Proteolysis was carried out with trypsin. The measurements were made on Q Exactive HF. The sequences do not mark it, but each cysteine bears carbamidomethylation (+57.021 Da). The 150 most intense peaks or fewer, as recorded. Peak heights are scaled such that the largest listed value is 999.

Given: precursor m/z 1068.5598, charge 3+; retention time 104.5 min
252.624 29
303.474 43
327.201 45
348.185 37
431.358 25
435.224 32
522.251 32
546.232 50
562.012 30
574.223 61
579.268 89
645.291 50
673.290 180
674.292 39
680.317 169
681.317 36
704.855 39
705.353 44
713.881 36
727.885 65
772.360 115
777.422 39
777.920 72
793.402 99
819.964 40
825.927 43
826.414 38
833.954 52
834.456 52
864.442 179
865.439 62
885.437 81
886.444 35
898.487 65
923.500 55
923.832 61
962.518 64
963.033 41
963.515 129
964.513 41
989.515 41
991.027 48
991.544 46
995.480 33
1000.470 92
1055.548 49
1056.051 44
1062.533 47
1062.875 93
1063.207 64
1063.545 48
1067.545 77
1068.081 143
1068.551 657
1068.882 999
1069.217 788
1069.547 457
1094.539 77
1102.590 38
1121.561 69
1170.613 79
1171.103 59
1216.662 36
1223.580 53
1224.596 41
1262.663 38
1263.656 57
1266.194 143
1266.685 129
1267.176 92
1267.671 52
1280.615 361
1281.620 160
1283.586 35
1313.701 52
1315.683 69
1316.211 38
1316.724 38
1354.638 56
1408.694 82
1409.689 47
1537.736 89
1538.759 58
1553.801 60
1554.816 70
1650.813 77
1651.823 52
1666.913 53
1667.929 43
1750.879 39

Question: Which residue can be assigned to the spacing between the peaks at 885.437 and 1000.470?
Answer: The distance between the peaks is 115.033, which fits the residue mass of aspartate (D), 115.027.

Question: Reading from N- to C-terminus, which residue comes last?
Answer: The residue is lysine (K).

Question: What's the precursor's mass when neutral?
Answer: Result 3202.658 Da; calc: (m/z − 1.00728) × 3.

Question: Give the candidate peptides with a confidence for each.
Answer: SYGEHVVLDKVNIVIEKGEMVAITGSSGSGK
Reliability: 0.99
Competing matches: none

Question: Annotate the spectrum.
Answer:
| m/z | ion |
|---|---|
| 252.624 | y6-H2O++ |
| 327.201 | int. VNI |
| 348.185 | y4 |
| 435.224 | y5 |
| 522.251 | y6 |
| 546.232 | a5 |
| 574.223 | b5 |
| 579.268 | y7 |
| 645.291 | a6 |
| 673.290 | b6 |
| 674.292 | b6 isotope |
| 680.317 | y8 |
| 681.317 | y8 isotope |
| 704.855 | y15++ |
| 705.353 | y15++ isotope |
| 727.885 | b13++ |
| 772.360 | b7 |
| 777.422 | b14++ |
| 777.920 | b14++ isotope |
| 793.402 | y9 |
| 825.927 | y17++ |
| 833.954 | b15++ |
| 834.456 | b15++ isotope |
| 864.442 | y10 |
| 865.439 | y10 isotope |
| 885.437 | b8 |
| 886.444 | b8 isotope |
| 898.487 | b16++ |
| 923.500 | y19-NH3++ |
| 962.518 | b17++ |
| 963.515 | y11 |
| 964.513 | y11 isotope |
| 991.027 | b18++ |
| 1000.470 | b9 |
| 1055.548 | b19++ |
| 1056.051 | b19++ isotope |
| 1062.533 | p-H2O+++ |
| 1062.875 | p-H2O+++ isotope |
| 1063.207 | p-H2O+++ 2nd isotope |
| 1063.545 | p-H2O+++ 3rd isotope |
| 1068.551 | p+++ |
| 1068.882 | p+++ isotope |
| 1069.217 | p+++ 2nd isotope |
| 1069.547 | p+++ 3rd isotope |
| 1094.539 | y12 |
| 1102.590 | y22++ |
| 1170.613 | b21++ |
| 1216.662 | y24++ |
| 1223.580 | y13 |
| 1262.663 | b23++ |
| 1266.194 | y25++ |
| 1266.685 | y25++ isotope |
| 1267.176 | y25++ 2nd isotope |
| 1267.671 | y25++ 3rd isotope |
| 1280.615 | y14 |
| 1281.620 | y14 isotope |
| 1408.694 | y15 |
| 1409.689 | y15 isotope |
| 1537.736 | y16 |
| 1553.801 | b14 |
| 1554.816 | b14 isotope |
| 1650.813 | y17 |
| 1651.823 | y17 isotope |
| 1666.913 | b15 |
| 1667.929 | b15 isotope |

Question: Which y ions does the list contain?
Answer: y4, y5, y6, y7, y8, y9, y10, y11, y12, y13, y14, y15, y16, y17, y22, y24 and y25.

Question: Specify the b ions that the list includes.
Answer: b5, b6, b7, b8, b9, b13, b14, b15, b16, b17, b18, b19, b21 and b23.

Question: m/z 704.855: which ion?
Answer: m/z 704.855 is assigned as y15++, that is, the last 15 residues (KGEMVAITGSSGSGK), charge 2+.

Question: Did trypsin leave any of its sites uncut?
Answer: Missed cleavages: 2; C-terminal to K10 and K17.